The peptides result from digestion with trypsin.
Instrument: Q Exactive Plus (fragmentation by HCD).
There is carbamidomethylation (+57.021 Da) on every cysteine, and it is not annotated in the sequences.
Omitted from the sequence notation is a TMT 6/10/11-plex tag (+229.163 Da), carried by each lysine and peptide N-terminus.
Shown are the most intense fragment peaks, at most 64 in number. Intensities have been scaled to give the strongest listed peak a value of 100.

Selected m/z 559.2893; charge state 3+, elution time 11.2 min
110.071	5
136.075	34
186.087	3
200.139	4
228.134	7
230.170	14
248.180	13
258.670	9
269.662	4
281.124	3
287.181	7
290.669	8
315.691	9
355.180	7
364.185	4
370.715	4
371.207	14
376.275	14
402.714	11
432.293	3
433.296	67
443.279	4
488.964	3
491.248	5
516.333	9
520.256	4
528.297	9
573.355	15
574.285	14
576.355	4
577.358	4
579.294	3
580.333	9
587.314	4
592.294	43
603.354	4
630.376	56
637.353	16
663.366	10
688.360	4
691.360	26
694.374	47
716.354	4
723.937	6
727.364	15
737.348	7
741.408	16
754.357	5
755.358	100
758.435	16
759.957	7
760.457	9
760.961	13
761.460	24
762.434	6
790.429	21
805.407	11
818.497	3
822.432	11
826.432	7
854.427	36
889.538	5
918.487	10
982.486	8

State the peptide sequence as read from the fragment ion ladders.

The precursor m/z of 559.2893 at charge 3+ translates to a neutral mass of 1674.846 Da.

y ions read from the C-terminal end; the starting point is water plus a proton (19.018):
y1 376.275: +357.257 = K(+229.16)
y2 433.296: +57.021 = G
y3 580.333: +147.037 = M(+15.99)
y4 637.353: +57.020 = G
y5 694.374: +57.021 = G
y6 822.432: +128.058 = Q
Spacing between the final y ion and MH+: 853.42 = a gap of unknown composition

Series: b; read from: N-terminus; start: a proton (1.007):
b? 491.248: +490.241 = a mass that would fit C(+57.02) + T, or M(+15.99) + N, after taking off the terminal +229.16
b? 592.294: +101.046 = T
b? 755.358: +163.064 = Y
b? 854.427: +99.069 = V
b? 982.486: +128.059 = Q

These steps get as far as <490.241>TYVQGGM(ox)GK, leaving the gaps open.

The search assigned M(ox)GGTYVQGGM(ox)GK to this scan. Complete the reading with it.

490.241 Da is (tmt)-M(ox)GG, whose residues add up to 490.241.
Calculated mass 1674.848 Da; observed 1674.846 Da.

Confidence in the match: firm
Peak identities:
* 136.075 = Y immonium
* 186.087 = internal QG
* 200.139 = internal VQ-CO
* 228.134 = internal VQ
* 230.170 = intact tag
* 258.670 = y3-CH4SO(2+)
* 290.669 = y3(2+)
* 364.185 = internal TYV
* 376.275 = y1
* 433.296 = y2
* 491.248 = b3
* 516.333 = y3-CH4SO
* 528.297 = b4-CH4SO
* 573.355 = y4-CH4SO
* 574.285 = b4-H2O
* 580.333 = y3
* 592.294 = b4
* 630.376 = y5-CH4SO
* 637.353 = y4
* 691.360 = b5-CH4SO
* 694.374 = y5
* 727.364 = a5
* 737.348 = b5-H2O
* 755.358 = b5
* 758.435 = y6-CH4SO
* 790.429 = b6-CH4SO
* 805.407 = y6-NH3
* 822.432 = y6
* 826.432 = a6
* 854.427 = b6
* 918.487 = b7-CH4SO
* 982.486 = b7